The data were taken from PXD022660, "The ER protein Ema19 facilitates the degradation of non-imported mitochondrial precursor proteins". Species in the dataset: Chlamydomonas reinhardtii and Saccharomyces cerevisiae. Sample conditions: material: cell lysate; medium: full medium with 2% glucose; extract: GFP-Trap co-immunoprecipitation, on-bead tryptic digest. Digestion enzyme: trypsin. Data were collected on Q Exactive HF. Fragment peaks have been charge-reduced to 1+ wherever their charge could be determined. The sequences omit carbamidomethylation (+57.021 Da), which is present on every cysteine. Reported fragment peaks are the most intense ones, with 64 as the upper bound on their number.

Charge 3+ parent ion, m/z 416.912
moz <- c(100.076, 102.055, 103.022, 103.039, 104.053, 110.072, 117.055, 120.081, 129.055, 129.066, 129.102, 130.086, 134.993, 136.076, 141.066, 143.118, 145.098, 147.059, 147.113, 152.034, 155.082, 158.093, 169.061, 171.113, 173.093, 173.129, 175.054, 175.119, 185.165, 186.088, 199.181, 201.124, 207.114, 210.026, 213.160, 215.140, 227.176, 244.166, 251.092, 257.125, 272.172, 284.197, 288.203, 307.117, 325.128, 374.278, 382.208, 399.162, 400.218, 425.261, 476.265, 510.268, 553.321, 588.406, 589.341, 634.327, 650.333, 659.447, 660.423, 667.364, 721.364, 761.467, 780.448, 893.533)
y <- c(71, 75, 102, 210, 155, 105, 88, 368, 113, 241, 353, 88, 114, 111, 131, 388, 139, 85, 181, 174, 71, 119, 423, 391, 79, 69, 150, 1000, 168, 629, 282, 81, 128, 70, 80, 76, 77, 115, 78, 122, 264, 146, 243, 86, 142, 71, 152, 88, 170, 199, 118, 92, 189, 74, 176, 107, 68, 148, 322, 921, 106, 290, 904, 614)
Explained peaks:
175.119 → y1
288.203 → y2
425.261 → y3
553.321 → y4
667.364 → y5
780.448 → y6
893.533 → y7
186.088 → b2
257.125 → b3
650.333 → y5-NH3
169.061 → b2-NH3
158.093 → a2
143.118 → internal AV-CO
171.113 → internal AV
185.165 → internal VL-CO
199.181 → internal LL-CO
213.160 → internal VL
227.176 → internal LL
284.197 → internal AVL
110.072 → imm H
ID: GQAVLLNQHIR
Chance of being right: 99%
Formula: C54H93N19O15
Source protein: Dolichyl-phosphate-mannose--protein mannosyltransferase 4 (PMT4, P46971)
Organism: Saccharomyces cerevisiae